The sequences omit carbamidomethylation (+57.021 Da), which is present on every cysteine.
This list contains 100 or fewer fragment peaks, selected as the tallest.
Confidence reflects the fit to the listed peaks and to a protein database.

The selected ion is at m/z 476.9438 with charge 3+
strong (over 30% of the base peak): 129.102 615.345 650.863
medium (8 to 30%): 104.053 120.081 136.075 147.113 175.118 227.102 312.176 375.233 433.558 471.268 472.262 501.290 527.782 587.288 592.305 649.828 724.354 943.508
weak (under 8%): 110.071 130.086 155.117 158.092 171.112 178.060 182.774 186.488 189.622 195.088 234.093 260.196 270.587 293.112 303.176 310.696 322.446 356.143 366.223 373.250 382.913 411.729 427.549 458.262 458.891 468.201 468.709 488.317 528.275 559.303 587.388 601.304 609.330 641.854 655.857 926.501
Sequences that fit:
* KALDREEVILSR (0.99)
Chemical formula: C61H109N19O20 | Calculated monoisotopic mass: 1427.8096 Da | Precursor mass error: -0.0 ppm | Intensity explained: 39% | Bonds covered: 7 of 11 | Protein: tRNA uridine 5-carboxymethylaminomethyl modification enzyme MnmG (mnmG, A0ABM5M390) | Position in protein: 394-405 | Species: Bacillus atrophaeus | Observed mass: 1427.810 Da | Residues the ladder does not order: L3-D4, R5-E7, L10-S11
Annotation:
- 650.863: y11 2+
- 615.345: y10 2+
- 471.268: prec-NH3 3+
- 175.118: y1
- 501.290: y8 2+
- 375.233: y3
- 641.854: y11-H2O 2+
- 488.317: y4
- 587.388: y5
- 158.092: y1-NH3

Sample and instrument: The specimen is from Bacillus atrophaeus ATCC 9372. Recorded for this sample: strain: ATCC 9372; material: spores; extract: SDS-PAGE single band, trypsin digest. Proteins were proteolysed with trypsin. The mass spectrometer was Q Exactive HF.